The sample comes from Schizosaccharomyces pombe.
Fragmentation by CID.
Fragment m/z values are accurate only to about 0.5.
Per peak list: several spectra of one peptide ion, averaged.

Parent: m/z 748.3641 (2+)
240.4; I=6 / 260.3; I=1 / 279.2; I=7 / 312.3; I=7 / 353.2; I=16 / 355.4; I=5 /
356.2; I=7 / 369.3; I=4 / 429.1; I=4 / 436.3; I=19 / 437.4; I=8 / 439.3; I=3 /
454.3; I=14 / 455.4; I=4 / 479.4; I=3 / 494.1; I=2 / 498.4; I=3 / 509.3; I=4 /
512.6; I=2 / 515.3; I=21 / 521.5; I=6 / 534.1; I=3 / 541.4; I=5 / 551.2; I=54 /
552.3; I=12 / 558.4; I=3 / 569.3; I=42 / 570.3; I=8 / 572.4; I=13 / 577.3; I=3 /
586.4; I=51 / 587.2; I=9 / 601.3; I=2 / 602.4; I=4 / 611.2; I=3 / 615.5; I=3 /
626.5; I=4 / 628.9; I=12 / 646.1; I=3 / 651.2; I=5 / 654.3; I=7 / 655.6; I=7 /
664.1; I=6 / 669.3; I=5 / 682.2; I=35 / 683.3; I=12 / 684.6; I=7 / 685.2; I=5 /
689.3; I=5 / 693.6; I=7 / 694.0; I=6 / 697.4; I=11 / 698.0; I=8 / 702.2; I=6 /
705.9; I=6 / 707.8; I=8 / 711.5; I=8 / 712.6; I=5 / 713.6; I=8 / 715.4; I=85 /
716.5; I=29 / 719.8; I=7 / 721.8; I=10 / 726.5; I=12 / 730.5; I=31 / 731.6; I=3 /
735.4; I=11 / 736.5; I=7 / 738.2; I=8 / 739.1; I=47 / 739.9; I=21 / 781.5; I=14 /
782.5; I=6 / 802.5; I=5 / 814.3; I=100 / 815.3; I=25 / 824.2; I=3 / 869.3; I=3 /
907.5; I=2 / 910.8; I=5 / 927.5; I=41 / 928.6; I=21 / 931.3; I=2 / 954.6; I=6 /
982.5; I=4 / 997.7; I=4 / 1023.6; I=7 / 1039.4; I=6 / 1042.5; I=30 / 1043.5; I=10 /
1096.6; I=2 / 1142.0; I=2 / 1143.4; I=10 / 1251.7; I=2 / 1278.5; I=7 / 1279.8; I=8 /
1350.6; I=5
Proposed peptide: E(pyro)QLTDIVEAC(cam)HAK
Probability: 99%
Alternative assignments: -
Elemental formula: C63H102N18O22S
Calculated mass: 1494.7137 Da
Bonds covered: 8 of 12
Protein: Fatty acid synthase subunit beta (fas1, Q9UUG0)
Location: 1958-1970
Species: Schizosaccharomyces pombe
Order taken from the database: E1-Q2, C10-K13
Explained peaks: 814.3 = y7, 715.4 = y6, 551.2 = b5-H2O, 586.4 = y5, 739.1 = p-H2O²⁺, 569.3 = b5, 927.5 = y8, 1042.5 = y9, 716.5 = y6+i, 815.3 = y7+i, 928.6 = y8+i, 515.3 = y4, 436.3 = b4-H2O, 353.2 = b3, 454.3 = b4, 781.5 = b7, 572.4 = y10²⁺, 628.9 = y11²⁺, 697.4 = y6-H2O, 1043.5 = y9+i, 570.3 = b5+i, 782.5 = b7+i, 541.4 = a5, 455.4 = b4+i